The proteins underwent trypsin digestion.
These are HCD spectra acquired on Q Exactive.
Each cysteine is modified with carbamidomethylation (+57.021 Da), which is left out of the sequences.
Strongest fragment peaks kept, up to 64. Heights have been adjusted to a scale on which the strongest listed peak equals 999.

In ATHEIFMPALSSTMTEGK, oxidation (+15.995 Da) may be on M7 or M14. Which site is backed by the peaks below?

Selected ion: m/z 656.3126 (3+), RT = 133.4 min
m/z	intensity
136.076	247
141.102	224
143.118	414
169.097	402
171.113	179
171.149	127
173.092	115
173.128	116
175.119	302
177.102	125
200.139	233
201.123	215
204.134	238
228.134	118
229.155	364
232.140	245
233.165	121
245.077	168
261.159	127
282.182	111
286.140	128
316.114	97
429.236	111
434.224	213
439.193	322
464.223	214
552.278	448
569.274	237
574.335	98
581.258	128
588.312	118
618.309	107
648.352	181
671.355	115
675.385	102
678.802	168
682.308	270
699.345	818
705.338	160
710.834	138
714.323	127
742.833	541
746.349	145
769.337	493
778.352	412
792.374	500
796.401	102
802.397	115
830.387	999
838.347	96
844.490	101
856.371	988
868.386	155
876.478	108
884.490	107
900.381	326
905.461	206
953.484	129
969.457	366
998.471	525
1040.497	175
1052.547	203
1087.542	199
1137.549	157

M14 accounts for b7 at 830.387, y8 at 856.371 and b9 at 998.471, which M7 cannot do. The modification is placed on M14, which gives ATHEIFMPALSSTM[Oxidation]TEGK.

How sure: confident, 99%
Fragment assignments: {"141.102": "internal PA-CO", "169.097": "internal PA", "173.092": "b2", "173.128": "internal LS-CO", "201.123": "internal LS", "204.134": "y2", "233.165": "internal IF-CO", "261.159": "internal IF", "282.182": "internal PAL", "434.224": "y4", "439.193": "b4", "464.223": "b8^2", "552.278": "b5", "569.274": "y11^2", "581.258": "y5", "618.309": "y6-CH4SO", "671.355": "a6", "682.308": "y6", "699.345": "b6", "705.338": "y7-CH4SO", "769.337": "y7", "792.374": "y8-CH4SO", "802.397": "a7", "830.387": "b7", "856.371": "y8", "905.461": "y9-CH4SO", "969.457": "y9", "998.471": "b9", "1040.497": "y10", "1137.549": "y11"}